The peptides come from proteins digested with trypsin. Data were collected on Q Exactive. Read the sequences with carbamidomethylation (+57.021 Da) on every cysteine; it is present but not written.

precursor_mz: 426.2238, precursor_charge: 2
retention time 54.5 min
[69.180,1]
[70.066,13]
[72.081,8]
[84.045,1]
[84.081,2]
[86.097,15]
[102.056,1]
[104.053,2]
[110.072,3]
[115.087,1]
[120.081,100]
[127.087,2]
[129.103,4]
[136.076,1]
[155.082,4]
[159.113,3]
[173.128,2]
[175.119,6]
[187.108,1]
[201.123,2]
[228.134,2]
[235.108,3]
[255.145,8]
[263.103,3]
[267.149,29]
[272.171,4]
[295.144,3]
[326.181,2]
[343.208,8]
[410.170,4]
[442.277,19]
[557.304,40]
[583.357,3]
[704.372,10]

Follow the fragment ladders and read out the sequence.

Precursor at m/z 426.2238 and 2+, hence neutral mass 850.433 Da.

The y ladder begins at 19.018 (water plus a proton) and is read from the C-terminus:
y1 175.119: +156.101 = R
y2 272.171: +97.052 = P
y3 343.208: +71.037 = A
y4 442.277: +99.069 = V
y5 557.304: +115.027 = D
y6 704.372: +147.068 = F
Remaining mass between the last y ion and MH+: 147.07 = F

The b series is read from the N-terminus and starts from a proton (1.007):
b2 295.144: +294.137 = a gap consistent with F + F
b3 410.170: +115.026 = D

The matched peptide reads FFDVAPR and has a calculated mass of 850.434 Da.

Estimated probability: 0.99
Annotated peaks: 70.066 -> immonium P | 72.081 -> immonium V | 120.081 -> immonium F | 175.119 -> y1 | 235.108 -> internal FD-CO | 255.145 -> y2-NH3 | 263.103 -> internal FD | 267.149 -> a2 | 272.171 -> y2 | 295.144 -> b2 | 326.181 -> y3-NH3 | 343.208 -> y3 | 410.170 -> b3 | 442.277 -> y4 | 557.304 -> y5 | 704.372 -> y6